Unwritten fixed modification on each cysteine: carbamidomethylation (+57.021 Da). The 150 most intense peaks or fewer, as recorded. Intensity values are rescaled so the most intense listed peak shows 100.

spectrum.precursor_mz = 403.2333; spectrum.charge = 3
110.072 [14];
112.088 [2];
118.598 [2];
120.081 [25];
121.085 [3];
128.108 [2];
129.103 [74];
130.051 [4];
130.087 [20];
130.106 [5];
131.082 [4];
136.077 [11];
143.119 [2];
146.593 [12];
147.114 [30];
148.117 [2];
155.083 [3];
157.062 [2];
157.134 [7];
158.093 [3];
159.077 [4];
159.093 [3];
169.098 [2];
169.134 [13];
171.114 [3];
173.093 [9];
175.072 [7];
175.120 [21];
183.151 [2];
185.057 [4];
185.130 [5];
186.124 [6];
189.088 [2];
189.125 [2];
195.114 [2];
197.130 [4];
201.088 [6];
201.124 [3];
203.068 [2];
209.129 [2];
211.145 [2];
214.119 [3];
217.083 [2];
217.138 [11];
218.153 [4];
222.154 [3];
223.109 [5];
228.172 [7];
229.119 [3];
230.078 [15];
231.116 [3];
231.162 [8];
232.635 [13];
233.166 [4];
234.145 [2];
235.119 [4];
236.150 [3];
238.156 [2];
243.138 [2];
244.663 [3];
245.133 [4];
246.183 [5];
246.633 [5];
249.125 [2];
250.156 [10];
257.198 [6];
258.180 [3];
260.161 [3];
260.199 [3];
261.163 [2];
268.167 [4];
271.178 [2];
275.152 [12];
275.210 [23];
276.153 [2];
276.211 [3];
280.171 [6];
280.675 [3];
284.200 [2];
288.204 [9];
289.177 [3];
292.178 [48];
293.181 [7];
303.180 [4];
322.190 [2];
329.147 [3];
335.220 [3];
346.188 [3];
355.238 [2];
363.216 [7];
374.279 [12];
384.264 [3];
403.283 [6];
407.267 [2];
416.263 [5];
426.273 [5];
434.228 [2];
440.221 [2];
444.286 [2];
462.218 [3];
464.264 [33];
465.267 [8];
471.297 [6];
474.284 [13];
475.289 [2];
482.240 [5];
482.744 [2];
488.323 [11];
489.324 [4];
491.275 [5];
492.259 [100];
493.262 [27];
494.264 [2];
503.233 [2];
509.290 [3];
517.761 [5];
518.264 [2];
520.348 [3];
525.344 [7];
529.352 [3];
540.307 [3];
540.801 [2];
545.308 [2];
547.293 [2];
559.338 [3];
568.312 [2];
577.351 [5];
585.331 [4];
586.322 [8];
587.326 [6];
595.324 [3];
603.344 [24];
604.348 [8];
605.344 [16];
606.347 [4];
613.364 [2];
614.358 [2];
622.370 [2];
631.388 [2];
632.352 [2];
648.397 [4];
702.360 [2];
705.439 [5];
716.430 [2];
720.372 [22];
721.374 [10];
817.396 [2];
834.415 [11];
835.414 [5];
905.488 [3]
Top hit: not identified
Observed mass: 1206.678 Da

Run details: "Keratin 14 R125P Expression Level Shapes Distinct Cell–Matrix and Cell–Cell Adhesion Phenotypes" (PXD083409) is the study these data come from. The sample was taken from Homo sapiens. Sample conditions: material: integrin adhesion complexes from keratinocytes; time: 72 h culture; extract: DTBP-crosslinked integrin adhesion complex isolation, in-gel trypsin digestion. The digest was prepared with trypsin. Spectra from Q Exactive HF.